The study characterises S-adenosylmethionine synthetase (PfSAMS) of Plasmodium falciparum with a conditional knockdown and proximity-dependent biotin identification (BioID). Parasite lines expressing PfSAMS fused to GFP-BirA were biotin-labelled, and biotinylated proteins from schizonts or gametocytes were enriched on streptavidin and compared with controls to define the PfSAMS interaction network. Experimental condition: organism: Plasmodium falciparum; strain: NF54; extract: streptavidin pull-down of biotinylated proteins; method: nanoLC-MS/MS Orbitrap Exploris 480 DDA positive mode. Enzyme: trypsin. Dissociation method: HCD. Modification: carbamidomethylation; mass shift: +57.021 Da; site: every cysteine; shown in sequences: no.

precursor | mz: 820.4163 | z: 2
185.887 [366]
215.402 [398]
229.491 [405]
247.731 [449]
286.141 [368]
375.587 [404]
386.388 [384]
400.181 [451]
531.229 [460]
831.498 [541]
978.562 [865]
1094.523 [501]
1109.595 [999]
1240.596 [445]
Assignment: DGINMMFTNISGVIK [90%]
Elemental formula: C71H118N18O22S2; Monoisotopic mass: 1638.8109 Da; Error: +4.3 ppm; Intensity explained: 52%; Bonds covered: 5 of 14
Marked peaks:
185.887 [366] = unknown
215.402 [398] = unknown
229.491 [405] = unknown
247.731 [449] = unknown
286.141 [368] = b3
375.587 [404] = unknown
386.388 [384] = unknown
400.181 [451] = b4
531.229 [460] = b5
831.498 [541] = y8
978.562 [865] = y9
1094.523 [501] = unknown
1109.595 [999] = y10
1240.596 [445] = unknown